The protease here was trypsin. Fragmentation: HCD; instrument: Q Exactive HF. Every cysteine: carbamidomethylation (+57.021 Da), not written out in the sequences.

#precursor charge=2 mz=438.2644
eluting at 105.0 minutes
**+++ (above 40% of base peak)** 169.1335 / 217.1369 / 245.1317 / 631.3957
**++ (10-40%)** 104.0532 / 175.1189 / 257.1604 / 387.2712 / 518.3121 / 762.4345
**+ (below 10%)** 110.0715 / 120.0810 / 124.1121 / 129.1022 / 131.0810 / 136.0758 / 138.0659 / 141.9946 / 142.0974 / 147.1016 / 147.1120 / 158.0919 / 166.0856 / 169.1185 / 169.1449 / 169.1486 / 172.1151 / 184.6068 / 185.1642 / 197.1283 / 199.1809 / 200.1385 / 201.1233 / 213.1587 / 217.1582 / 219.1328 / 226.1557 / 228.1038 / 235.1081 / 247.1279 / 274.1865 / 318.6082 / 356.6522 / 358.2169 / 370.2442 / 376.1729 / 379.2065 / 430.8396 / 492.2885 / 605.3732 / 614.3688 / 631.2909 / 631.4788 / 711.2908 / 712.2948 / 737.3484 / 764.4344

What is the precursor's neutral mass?
The m/z less the proton mass (1.00728), all multiplied by 2, is 874.514 Da.

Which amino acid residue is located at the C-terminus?
R, that is, arginine.

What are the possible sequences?
IMLMIVR
Certainty: 0.99

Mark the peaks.
- 175.1189: y1+
- 274.1865: y2+
- 387.2712: y3+
- 518.3121: y4+
- 631.3957: y5+
- 762.4345: y6+
- 245.1317: b2+
- 358.2169: b3+
- 158.0919: y1-NH3+
- 257.1604: y2-NH3+
- 370.2442: y3-NH3+
- 614.3688: y5-NH3+
- 217.1369: a2+
- 185.1642: int. IV-CO
- 213.1587: int. IV
- 376.1729: int. MLM
- 104.0532: immonium M

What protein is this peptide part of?
Lebercilin domain-containing protein (CHLRE_14g612750v5, A0A2K3CXC7), residues 314 to 320.

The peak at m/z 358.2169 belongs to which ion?
Peak m/z 358.2169 -> b3+: the first 3 residues (IML), charge 1+.

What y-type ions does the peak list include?
y1, y2, y3, y4, y5 and y6.